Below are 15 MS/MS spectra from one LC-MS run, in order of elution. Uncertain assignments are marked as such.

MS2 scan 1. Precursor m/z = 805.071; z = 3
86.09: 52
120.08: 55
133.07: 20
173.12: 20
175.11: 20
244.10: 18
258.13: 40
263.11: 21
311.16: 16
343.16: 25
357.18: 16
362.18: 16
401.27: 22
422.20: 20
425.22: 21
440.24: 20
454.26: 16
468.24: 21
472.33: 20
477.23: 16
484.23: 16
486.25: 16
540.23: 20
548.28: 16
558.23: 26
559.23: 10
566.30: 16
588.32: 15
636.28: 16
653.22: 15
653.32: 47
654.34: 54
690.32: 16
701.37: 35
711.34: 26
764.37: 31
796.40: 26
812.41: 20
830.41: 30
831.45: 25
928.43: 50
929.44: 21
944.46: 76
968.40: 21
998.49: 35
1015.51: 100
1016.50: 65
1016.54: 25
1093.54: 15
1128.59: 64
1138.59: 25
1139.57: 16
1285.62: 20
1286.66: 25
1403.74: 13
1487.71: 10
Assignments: y1 +R = 175.11, y3 +IL = 401.27, y4 +A = 472.33, y6 +ND = 701.37, y7 +E = 830.41, y8 +N = 944.46, y9 +A = 1015.51, y10 +I = 1128.59, b3 +SLG = 258.13, b4 +V = 357.18, b5 +E = 486.25, b8 +PVN = 796.40, b11 +LND = 1138.59, b12 +F = 1285.62, y4-H2O = 454.26, y7-H2O = 812.41, y13-NH3 = 1487.71, b5-H2O = 468.24, a2 = 173.12, a7 = 654.34, Imm-L/I = 86.09, Imm-F = 120.08, y9 13C = 1016.50, b11 13C = 1139.57
Rank 1: SLGVEPVNLNDFIANENDAILR
How sure: very likely
Not ruled out: SLGVEPVDLNNFIANENDAILR [long shot]
The fragments do not clearly separate these candidates.
Modified residues: none | Bonds covered: 13 of 21

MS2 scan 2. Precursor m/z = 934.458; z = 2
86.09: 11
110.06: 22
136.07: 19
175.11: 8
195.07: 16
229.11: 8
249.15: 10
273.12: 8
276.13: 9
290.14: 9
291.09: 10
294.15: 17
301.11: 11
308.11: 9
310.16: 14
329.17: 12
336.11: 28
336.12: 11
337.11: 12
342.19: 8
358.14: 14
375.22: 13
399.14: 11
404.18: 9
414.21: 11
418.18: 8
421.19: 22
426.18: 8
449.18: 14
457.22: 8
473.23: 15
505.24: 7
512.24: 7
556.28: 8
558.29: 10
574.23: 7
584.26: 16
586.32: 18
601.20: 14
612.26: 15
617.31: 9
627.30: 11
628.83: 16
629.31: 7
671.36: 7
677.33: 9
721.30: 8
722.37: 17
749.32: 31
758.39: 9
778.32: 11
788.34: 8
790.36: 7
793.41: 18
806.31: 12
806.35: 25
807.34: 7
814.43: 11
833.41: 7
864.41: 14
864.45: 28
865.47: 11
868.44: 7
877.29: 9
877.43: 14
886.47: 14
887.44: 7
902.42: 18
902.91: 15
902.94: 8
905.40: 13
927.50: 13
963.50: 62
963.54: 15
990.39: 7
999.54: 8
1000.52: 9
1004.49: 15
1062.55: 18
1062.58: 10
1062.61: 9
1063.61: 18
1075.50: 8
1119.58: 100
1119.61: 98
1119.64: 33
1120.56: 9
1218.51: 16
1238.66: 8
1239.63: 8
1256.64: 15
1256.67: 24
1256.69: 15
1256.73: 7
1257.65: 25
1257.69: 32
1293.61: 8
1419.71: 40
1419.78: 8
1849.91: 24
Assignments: no ion series assigned
Rank 1: unknown

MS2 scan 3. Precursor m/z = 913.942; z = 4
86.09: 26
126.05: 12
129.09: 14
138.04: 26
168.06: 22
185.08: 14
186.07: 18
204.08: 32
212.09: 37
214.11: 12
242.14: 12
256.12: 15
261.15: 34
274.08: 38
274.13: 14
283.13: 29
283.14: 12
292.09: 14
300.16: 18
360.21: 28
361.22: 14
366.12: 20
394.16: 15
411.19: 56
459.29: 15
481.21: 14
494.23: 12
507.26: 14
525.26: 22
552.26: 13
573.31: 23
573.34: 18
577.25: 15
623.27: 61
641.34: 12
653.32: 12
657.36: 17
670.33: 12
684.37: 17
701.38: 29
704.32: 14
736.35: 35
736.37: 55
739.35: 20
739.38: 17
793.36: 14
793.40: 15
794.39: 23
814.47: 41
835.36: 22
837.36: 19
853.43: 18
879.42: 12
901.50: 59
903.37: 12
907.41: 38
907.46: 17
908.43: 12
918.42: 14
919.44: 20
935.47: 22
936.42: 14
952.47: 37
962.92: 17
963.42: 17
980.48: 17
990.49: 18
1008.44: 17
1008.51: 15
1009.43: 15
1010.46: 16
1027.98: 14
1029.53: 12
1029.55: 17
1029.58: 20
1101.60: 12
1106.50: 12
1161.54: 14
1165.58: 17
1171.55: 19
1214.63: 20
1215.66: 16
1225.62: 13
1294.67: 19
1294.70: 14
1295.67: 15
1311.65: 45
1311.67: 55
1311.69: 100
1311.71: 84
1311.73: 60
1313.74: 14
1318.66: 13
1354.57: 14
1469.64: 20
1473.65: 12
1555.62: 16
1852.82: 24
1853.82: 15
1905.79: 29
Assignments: no ion series assigned
Rank 1: none found

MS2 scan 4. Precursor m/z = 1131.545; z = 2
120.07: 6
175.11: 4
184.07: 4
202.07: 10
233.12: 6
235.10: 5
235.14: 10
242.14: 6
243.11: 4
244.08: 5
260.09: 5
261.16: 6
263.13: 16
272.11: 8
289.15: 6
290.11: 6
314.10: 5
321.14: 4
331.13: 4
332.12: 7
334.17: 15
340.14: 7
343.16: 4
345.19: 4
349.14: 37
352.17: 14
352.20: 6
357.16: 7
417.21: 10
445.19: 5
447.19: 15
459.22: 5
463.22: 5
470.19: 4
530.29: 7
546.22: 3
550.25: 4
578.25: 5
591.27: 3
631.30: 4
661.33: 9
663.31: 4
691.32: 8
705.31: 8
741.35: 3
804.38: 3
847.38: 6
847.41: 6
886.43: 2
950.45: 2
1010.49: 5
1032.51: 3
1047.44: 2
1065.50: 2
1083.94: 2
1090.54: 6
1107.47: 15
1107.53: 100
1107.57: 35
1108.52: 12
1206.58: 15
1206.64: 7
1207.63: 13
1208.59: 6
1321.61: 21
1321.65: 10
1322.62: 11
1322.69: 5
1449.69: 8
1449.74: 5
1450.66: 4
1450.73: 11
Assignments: no ion series assigned
Rank 1: not identified

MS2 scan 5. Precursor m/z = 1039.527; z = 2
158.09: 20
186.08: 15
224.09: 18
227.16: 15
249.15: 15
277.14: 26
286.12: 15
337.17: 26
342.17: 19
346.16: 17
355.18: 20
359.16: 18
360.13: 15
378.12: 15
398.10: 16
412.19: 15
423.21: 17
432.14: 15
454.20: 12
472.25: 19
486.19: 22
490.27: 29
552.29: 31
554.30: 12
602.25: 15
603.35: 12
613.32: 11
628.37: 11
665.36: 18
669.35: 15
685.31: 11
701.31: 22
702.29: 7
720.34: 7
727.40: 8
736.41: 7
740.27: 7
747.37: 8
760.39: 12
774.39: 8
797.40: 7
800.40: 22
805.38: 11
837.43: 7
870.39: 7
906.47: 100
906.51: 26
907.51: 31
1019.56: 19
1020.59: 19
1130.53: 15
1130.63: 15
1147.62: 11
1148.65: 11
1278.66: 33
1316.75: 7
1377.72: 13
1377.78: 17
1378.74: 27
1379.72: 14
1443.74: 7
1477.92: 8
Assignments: y4 = 552.29, y5 +I = 665.36, y8 +PGS = 906.47, y9 +L = 1019.56, y10 +Q = 1147.62, y11 +M = 1278.66, y12 +V = 1377.78, b2 +NA = 186.08, b4 +MD = 432.14, b6 +LG = 602.25, b7 +V = 701.31, b8 +V = 800.40, y10-NH3 = 1130.63, a2 = 158.09, b7 13C = 702.29
Rank 1: NAMDLGVVMQLPGSIYLEK
How sure: near certain
Modified residues: none | Bonds covered: 10 of 18

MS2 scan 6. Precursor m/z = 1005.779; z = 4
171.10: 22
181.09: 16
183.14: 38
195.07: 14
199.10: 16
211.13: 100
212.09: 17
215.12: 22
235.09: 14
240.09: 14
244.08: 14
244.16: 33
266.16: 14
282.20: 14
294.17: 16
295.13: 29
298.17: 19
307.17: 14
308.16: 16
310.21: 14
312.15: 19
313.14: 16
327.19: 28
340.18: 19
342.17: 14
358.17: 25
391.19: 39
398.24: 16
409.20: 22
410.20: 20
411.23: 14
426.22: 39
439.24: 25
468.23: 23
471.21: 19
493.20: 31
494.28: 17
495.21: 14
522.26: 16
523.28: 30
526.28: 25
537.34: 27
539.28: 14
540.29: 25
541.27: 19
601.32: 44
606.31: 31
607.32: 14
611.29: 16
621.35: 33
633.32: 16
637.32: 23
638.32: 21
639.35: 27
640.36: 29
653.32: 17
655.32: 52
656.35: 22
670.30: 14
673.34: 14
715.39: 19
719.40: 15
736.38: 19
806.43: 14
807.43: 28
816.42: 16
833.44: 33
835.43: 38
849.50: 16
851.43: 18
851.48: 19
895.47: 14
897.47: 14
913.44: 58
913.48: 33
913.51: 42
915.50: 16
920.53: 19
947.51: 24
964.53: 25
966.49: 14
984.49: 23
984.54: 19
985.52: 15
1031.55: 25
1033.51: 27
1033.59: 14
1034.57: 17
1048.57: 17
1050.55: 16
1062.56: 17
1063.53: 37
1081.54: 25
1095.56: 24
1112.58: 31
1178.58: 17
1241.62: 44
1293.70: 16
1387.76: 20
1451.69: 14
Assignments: y2 +PK = 244.16, y3 +M[+15.9949] = 391.19, y5 +PL = 601.32, y6 +N = 715.39, y6²⁺ = 358.17, y7 +T = 816.42, y8 +P = 913.44, y9 +A = 984.49, y10 +Q = 1112.58, y11 +E = 1241.62, y13 +PL = 1451.69, b5 = 540.29, b6 +V = 639.35, b7 +P = 736.38, b8 +A = 807.43, b13 = 1293.70, y8-H2O = 895.47, y9-H2O = 966.49, y10-NH3 = 1095.56, b3-H2O = 312.15, b5-H2O = 522.26, b10-H2O = 947.51, b11-H2O = 1048.57, b21-H2O²⁺ = 1063.53, a2 = 215.12, b6-H2O or y11²⁺ = 621.35
Rank 1: ELSPLVPATGTLNPTLNPTLNPTLNPLEQAPTNPLM[+15.9949]PK
How sure: very likely
Modified residues: oxidation on M36 | Bonds covered: 15 of 37

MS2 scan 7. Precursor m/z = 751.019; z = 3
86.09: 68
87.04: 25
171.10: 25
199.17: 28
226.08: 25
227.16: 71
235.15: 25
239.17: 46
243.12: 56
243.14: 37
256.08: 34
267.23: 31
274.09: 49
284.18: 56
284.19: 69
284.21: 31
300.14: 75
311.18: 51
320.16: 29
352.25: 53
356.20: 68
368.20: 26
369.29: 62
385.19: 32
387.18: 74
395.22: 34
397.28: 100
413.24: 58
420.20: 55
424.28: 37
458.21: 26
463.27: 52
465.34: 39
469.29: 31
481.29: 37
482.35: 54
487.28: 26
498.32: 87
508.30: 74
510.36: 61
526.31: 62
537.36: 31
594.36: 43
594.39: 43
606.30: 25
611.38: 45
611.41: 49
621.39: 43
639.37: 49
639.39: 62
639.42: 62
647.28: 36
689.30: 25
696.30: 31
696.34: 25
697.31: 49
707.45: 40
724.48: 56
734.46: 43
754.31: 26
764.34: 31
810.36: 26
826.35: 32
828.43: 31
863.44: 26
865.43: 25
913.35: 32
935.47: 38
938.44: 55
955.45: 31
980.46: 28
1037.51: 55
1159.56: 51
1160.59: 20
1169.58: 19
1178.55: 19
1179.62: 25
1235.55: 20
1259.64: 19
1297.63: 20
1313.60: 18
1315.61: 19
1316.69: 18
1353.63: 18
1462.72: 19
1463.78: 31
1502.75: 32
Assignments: no ion series assigned
Rank 1: unassigned

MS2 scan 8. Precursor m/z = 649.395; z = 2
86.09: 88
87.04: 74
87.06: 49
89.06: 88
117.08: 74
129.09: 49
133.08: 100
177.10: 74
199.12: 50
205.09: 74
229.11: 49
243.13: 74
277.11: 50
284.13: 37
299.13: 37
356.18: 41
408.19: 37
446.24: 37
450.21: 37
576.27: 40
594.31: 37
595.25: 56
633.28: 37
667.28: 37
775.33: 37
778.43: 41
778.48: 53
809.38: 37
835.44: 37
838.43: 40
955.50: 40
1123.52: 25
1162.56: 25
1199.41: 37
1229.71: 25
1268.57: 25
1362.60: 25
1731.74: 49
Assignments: no ion series assigned
Rank 1: no confident match

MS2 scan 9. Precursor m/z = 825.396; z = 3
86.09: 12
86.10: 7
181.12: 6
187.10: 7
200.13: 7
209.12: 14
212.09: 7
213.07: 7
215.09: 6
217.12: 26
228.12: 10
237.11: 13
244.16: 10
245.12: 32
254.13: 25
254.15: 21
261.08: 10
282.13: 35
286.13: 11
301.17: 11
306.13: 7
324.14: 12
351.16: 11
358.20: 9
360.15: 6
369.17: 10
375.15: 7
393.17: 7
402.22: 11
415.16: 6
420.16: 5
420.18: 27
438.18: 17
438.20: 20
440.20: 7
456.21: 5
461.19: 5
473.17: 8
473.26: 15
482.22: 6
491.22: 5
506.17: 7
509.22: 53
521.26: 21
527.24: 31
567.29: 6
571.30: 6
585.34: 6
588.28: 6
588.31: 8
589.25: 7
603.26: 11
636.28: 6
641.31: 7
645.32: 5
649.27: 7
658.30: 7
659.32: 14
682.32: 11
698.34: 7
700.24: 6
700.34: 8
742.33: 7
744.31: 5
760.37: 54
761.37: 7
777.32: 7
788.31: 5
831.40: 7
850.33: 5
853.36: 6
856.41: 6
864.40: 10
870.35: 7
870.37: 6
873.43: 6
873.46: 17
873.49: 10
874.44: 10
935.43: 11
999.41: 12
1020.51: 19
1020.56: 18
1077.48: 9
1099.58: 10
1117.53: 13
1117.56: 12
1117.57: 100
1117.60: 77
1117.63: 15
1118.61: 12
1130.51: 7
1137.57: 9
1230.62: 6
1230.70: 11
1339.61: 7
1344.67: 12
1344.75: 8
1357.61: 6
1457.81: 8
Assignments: no ion series assigned
Rank 1: no reliable match

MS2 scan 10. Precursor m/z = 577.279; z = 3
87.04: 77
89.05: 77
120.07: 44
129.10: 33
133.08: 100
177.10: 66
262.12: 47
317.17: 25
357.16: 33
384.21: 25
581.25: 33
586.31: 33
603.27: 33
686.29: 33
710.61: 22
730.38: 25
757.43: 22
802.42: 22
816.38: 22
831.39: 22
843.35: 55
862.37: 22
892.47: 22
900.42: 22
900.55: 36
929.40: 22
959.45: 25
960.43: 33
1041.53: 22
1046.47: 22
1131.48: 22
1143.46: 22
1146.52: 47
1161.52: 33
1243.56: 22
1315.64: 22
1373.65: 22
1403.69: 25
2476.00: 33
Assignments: no ion series assigned
Rank 1: unknown

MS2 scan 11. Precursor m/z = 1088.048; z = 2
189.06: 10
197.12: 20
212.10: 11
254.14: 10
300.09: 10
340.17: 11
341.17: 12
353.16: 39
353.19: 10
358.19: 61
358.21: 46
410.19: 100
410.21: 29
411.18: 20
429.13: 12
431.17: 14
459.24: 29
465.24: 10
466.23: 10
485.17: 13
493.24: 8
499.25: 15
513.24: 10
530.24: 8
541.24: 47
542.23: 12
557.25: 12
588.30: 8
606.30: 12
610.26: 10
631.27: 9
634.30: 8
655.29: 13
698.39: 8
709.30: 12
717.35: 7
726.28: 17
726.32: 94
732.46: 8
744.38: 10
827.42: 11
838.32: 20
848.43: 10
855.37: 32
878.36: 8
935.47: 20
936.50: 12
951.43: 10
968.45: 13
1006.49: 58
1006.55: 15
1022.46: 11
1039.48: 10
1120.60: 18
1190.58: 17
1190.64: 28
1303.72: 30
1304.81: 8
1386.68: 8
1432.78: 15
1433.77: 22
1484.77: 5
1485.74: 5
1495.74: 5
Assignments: y3 +PNK = 358.19, y4 +T = 459.24, y5 +F = 606.30, y7 +LE = 848.43, y8 +S = 935.47, y9 +A = 1006.49, y11 +AI = 1190.64, y12 +L = 1303.72, y13 +E = 1432.78, y3-H2O = 340.17, y3-NH3 = 341.17, y5-H2O = 588.30, y6-H2O = 717.35, y14-H2O = 1485.74, b3-NH3 = 353.16, b4-NH3 = 410.19, b5-NH3 = 541.24, b6-NH3 = 655.29, b7-NH3 = 726.32, b8-NH3 = 855.37, b9-NH3 = 968.45, b10-NH3 = 1039.48, a5 = 530.24, b5-NH3 13C = 542.23, y8 13C = 936.50, y12 13C = 1304.81
Rank 1: QIQGMNAELAIASLEFTPNK
How sure: very likely
Modified residues: none | Bonds covered: 9 of 19

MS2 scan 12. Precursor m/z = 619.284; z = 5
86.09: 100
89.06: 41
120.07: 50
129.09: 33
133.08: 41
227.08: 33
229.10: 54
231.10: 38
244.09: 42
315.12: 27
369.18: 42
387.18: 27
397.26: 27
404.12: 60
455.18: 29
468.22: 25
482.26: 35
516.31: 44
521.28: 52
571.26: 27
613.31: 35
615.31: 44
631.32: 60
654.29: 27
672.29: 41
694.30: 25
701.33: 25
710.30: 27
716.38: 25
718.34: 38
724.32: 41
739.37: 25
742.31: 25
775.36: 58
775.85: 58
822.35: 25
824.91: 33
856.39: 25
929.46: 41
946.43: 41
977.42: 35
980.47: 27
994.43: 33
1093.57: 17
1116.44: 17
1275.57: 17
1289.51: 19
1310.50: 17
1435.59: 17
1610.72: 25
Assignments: y5 = 613.31, y7 +DQ = 856.39, y11²⁺ = 654.29, y12 +E = 1435.59, y12²⁺ = 718.34, y16²⁺ = 946.43, y23²⁺ = 1310.50, b2 +LD = 229.10, b6 = 631.32, b9 +LNA = 929.46, y1-H2O = 129.09, y4-NH3 = 468.22, b4-H2O = 455.18, a7 or y18-H2O³⁺ = 716.38, y11-NH3 or a12 = 1289.51, Imm-L/I = 86.09
Rank 1: LDLMSALNALC[+57.0215]DQVLENQAHDQQSHNK
How sure: very likely
Modified residues: carbamidomethylation on C11 | Bonds covered: 9 of 26

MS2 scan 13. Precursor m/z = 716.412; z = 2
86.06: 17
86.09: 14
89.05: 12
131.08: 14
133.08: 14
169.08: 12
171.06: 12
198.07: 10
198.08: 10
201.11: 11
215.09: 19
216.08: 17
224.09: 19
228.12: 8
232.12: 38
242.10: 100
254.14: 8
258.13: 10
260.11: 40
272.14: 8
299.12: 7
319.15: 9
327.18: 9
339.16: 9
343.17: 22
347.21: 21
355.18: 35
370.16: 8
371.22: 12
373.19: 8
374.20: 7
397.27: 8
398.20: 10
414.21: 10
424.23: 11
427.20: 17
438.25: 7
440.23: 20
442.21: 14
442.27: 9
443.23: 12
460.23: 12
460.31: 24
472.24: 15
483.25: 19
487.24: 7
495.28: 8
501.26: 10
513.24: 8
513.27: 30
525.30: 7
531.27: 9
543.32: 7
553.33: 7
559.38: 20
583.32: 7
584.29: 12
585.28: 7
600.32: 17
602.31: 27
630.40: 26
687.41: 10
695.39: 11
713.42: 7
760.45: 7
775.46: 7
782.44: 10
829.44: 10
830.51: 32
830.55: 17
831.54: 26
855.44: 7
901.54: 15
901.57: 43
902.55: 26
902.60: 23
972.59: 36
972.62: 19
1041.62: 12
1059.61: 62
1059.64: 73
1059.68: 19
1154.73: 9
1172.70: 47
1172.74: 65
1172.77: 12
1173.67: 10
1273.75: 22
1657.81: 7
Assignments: y2 +LK = 260.11, y3 +L = 373.19, y4 +S = 460.31, b2 +KI = 242.10, b3 +R = 398.20, b5 +NA = 583.32, b8 +M[+15.9949]LE = 972.59, b9 +S = 1059.64, b10 +L = 1172.74, y3-H2O = 355.18, y4-H2O = 442.27, b4-NH3 = 495.28, b6-NH3 = 713.42, b9-H2O = 1041.62, b10-H2O = 1154.73, Imm-L/I = 86.06
Rank 1: KIRNAM[+15.9949]LESLLK
How sure: likely

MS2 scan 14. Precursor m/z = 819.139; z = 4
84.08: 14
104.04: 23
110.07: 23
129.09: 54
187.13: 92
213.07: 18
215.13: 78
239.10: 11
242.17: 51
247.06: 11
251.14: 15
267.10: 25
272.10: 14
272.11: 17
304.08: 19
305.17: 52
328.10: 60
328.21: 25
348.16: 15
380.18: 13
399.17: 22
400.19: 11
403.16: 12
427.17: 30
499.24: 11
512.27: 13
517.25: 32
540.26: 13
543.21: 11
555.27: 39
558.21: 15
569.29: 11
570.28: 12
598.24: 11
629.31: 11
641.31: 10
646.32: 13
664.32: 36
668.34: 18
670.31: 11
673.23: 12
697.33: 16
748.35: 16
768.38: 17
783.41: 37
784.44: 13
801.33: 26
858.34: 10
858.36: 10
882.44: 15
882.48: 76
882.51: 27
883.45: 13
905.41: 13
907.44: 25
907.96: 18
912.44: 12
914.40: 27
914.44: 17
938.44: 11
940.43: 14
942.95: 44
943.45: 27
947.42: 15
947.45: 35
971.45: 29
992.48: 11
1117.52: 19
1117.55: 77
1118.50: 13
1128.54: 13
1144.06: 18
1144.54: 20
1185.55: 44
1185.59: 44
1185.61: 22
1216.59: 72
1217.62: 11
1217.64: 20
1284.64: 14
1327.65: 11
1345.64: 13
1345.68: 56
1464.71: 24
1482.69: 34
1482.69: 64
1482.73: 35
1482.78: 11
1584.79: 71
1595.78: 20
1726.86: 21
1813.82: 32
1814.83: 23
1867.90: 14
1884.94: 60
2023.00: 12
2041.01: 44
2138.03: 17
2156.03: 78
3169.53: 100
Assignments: no ion series assigned
Rank 1: no confident match

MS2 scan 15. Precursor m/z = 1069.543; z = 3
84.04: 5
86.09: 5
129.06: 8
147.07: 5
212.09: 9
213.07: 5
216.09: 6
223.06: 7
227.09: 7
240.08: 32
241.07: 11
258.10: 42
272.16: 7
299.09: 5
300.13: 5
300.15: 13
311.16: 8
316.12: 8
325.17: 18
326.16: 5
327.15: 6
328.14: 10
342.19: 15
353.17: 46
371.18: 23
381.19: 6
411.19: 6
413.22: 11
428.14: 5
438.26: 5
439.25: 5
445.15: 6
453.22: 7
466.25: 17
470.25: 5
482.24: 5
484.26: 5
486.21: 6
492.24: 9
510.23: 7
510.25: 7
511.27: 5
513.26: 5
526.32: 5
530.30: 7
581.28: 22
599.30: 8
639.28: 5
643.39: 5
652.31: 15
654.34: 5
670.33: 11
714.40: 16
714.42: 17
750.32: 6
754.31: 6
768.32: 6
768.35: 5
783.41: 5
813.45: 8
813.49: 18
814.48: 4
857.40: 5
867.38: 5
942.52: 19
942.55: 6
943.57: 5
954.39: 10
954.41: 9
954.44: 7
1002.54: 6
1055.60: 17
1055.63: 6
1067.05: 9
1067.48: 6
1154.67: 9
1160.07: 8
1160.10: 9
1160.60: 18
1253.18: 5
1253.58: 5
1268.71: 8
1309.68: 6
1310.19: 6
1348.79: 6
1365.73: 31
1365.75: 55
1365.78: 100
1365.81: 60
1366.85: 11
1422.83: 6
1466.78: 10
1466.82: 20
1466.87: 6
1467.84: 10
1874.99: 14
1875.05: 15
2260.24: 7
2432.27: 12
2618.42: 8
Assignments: no ion series assigned
Rank 1: not identified

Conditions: Sample details: organism: Helicobacter pylori. Peptides were generated by digestion with trypsin. MS2 resolution: low (0.5 m/z tolerance).